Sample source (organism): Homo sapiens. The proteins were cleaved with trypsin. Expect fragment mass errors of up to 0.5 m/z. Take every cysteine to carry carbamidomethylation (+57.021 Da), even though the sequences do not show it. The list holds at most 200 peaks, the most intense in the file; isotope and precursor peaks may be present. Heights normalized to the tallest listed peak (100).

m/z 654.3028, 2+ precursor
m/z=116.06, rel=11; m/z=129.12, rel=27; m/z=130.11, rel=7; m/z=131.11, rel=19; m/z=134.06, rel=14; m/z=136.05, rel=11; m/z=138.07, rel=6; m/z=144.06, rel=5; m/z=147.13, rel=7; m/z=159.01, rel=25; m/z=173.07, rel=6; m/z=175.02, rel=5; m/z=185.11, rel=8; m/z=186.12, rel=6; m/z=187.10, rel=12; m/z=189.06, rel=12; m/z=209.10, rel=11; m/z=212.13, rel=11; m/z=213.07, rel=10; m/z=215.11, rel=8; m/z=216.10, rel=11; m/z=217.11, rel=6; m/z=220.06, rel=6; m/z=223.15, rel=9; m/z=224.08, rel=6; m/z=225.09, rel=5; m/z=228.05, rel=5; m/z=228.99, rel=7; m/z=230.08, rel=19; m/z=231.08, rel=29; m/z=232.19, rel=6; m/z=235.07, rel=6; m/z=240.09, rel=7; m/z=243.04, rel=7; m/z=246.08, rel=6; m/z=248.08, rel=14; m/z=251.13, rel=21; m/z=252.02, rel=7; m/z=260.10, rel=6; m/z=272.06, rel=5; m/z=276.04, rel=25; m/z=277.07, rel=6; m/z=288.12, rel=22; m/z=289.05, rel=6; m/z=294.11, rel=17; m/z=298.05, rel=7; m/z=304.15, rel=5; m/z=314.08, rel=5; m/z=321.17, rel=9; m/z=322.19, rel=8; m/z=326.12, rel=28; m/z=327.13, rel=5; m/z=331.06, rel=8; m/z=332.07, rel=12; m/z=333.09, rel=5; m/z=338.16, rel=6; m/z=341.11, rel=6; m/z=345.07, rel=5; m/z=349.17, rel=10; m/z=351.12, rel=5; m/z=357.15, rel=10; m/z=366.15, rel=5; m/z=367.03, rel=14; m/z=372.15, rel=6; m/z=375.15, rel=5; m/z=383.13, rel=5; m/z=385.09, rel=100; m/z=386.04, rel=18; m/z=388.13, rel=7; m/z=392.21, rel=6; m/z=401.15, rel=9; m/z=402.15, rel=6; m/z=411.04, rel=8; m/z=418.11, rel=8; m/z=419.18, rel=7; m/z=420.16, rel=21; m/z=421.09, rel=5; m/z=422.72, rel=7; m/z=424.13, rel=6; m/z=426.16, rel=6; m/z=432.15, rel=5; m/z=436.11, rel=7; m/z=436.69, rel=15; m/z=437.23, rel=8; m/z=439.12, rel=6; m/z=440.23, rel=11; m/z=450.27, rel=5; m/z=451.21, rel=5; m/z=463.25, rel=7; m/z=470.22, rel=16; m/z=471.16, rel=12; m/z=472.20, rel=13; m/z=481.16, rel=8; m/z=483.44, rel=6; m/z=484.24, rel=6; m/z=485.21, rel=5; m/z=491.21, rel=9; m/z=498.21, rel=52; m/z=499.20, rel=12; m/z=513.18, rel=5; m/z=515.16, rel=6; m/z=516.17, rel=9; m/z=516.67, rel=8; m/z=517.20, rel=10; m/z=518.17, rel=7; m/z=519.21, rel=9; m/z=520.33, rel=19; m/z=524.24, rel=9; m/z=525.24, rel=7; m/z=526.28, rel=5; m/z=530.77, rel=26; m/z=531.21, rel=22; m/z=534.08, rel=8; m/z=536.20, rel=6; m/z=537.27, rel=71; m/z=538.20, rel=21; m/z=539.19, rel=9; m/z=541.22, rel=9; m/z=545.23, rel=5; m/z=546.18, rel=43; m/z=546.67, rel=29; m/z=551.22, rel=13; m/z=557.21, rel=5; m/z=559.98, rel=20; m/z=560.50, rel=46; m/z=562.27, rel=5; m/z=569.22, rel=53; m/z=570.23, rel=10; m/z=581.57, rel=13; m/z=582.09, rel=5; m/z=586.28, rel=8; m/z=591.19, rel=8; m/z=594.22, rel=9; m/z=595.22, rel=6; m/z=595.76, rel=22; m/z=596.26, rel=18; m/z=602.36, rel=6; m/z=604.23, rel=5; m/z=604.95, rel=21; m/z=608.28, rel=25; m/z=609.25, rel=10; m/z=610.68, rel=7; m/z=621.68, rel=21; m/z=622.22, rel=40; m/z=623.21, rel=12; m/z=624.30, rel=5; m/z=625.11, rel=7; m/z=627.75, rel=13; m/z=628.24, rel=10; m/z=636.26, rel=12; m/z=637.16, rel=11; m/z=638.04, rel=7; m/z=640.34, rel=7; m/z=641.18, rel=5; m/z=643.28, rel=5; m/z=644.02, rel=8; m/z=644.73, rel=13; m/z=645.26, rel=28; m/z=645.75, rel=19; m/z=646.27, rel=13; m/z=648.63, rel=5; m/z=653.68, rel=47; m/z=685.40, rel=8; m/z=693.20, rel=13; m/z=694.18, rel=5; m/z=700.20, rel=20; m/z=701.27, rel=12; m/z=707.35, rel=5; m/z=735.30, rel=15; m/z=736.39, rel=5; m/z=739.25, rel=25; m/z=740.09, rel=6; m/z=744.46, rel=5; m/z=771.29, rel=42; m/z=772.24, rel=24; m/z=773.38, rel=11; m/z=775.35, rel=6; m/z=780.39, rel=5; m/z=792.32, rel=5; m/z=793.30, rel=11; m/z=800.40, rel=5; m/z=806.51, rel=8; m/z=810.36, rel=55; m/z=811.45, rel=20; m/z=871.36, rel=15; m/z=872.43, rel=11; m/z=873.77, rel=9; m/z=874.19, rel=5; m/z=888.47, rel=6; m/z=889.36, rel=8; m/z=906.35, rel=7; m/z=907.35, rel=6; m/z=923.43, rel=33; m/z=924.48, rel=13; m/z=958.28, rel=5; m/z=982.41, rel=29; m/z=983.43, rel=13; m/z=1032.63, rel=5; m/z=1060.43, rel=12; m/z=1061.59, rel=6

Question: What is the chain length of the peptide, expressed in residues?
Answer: Length: 12 residues.

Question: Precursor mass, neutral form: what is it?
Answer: 1306.591 Da, which is the difference m/z − 1.00728 multiplied by 2.

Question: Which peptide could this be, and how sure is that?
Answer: SCHLAMAPNHAV [confident]

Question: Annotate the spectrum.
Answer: y2 189.06, y3 326.12, y4 440.23, y5 537.27, y6 608.28, y7 739.25, y8 810.36, y9 923.43, y10 1060.43, y10^2 530.77, b2 248.08, b3 385.09, b4 498.21, b5 569.22, b6 700.20, b7 771.29, b9 982.41, b10^2 560.50, y5-18 519.21, y8-17 793.30, b2-18 230.08, b3-18 367.03, b5-18 551.22, a2 220.06, a3 357.15, a4 470.22, a5 541.22, prec-18^2 645.26, b3 isotope 386.04, b4 isotope 499.20, y5 isotope 538.20, b5 isotope 570.23, y6 isotope 609.25, b6 isotope 701.27, y7 isotope 740.09, b7 isotope 772.24, y8 isotope 811.45, y9 isotope 924.48, b9 isotope 983.43, y10 isotope 1061.59

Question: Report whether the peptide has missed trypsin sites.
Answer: No.

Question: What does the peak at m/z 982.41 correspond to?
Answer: m/z 982.41 = b9; the first 9 residues (SCHLAMAPN), charge 1+.

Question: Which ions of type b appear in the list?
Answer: b2, b3, b4, b5, b6, b7, b9 and b10.